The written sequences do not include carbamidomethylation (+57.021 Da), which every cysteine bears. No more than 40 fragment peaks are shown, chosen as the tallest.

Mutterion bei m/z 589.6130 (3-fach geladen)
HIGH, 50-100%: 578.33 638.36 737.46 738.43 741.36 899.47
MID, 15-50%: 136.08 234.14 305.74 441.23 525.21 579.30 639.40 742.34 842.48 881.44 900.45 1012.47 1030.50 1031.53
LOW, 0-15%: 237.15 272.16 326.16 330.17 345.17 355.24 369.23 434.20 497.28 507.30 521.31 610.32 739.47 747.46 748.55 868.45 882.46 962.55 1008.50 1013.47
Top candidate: MGHAGAIVMGTYGSAESK
Reliability: 99%
Modified residues: none; Chemical formula: C74H119N21O25S2; Taxon: Nitrosopumilus maritimus; Precursor neutral mass: 1765.817 Da
Explained peaks: 136.08 [imm Y], 234.14 [y2], 326.16 [b3], 345.17 [y3-H2O], 369.23 [b8^2 or a4], 434.20 [y4], 441.23 [y9-H2O^2], 497.28 [a6], 521.31 [y5], 525.21 [b6], 578.33 [y6], 579.30 [y6 isotope], 610.32 [a7], 638.36 [b7], 639.40 [b7 isotope], 737.46 [b8], 738.43 [b8 isotope], 741.36 [y7], 742.34 [y7 isotope], 842.48 [y8], 868.45 [b9], 899.47 [y9], 900.45 [y9 isotope], 1008.50 [b11-H2O], 1012.47 [y10-H2O], 1030.50 [y10]

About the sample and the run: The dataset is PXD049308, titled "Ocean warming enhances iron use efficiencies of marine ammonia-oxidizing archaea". Organism(s): Nitrosopumilus maritimus SCM1. Sample conditions: strain: SCM1; material: whole cells; medium: trace metal clean medium with 1 mM ammonia. Digestion protease: trypsin. Run on Orbitrap Fusion. Low-resolution MS/MS; allow 0.5 m/z on fragment masses.